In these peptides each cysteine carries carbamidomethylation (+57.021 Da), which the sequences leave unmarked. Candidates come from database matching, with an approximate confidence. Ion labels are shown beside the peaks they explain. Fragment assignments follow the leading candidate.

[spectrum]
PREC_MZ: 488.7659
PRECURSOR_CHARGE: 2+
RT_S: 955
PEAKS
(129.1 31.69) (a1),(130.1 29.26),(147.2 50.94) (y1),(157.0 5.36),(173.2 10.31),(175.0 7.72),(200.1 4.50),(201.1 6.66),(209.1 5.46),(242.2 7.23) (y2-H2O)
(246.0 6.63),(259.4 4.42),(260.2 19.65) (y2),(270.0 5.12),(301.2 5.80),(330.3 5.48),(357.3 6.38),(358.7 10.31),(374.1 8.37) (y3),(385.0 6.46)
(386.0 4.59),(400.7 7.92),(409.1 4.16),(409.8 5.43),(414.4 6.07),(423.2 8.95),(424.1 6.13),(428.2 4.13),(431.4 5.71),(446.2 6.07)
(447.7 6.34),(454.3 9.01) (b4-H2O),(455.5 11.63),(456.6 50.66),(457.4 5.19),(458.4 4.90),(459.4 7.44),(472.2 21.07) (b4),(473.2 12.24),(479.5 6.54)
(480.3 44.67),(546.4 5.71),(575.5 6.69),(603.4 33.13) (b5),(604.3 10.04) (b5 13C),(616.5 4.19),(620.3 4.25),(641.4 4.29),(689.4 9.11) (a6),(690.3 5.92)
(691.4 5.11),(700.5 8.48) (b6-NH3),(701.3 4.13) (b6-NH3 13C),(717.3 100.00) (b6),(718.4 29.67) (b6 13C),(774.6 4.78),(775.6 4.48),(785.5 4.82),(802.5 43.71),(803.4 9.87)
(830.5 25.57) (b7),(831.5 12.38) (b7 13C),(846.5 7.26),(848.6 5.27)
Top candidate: REVSMNIK
Match probability: 99%
Bond coverage: 4 of 7 | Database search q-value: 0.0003 | Taxon: Methylorubrum extorquens | Order not fixed by the main ion series: R1-S4

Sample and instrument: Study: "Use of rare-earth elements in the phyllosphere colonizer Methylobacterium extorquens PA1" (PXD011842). The sample material stems from Methylorubrum extorquens PA1. Sample details: strain: PA1; material: bacterial cells. The enzyme used for digestion was trypsin. Spectra were acquired by HCD fragmentation; the instrument was Orbitrap Fusion. Expect fragment mass errors of up to 0.5 m/z.